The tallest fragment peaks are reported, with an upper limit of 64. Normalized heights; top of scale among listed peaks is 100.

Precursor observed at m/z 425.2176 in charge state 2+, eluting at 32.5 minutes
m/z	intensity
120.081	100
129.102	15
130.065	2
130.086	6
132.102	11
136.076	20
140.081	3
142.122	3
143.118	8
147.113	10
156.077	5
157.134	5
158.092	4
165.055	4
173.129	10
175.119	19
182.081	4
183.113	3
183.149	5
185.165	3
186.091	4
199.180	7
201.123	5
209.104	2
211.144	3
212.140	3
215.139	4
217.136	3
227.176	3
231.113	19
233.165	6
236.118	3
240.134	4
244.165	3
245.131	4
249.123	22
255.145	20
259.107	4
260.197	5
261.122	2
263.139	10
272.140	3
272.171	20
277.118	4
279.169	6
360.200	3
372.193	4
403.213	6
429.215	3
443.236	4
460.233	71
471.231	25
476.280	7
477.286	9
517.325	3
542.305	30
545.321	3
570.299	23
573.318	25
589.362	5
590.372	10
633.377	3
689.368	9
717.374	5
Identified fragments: 120.081 [immonium F]; 158.092 [y(1)-NH3]; 175.119 [y(1)]; 249.123 [a(2)]; 255.145 [y(2)-NH3]; 259.107 [b(2)-H2O]; 272.171 [y(2)]; 277.118 [b(2)]; 372.193 [b(3)-H2O]; 403.213 [y(3)]; 429.215 [b(4)-H2O]; 460.233 [y(4)]; 573.318 [y(5)]
Interpretation: EFIGMPR
Confidence: very strong
PTMs: none
Molecular formula: C38H60N10O10S
Error: -1.0 ppm
Share of listed intensity explained: 46%
Bond coverage: 5 of 6
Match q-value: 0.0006
Protein's organism: Mus musculus
Neutral mass: 848.421 Da
Cleavage: one end was not made by the enzyme

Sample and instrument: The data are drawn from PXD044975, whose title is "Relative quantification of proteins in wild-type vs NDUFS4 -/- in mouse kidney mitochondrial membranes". Taxonomy: Mus musculus. Sample conditions: material: kidney mitochondrial membranes; genotype: Ndufs4 knockout (-/-); health: Leigh syndrome model; time: age 4-5 weeks. The peptides result from digestion with trypsin. MS instrument: Q Exactive HF | fragmentation: HCD.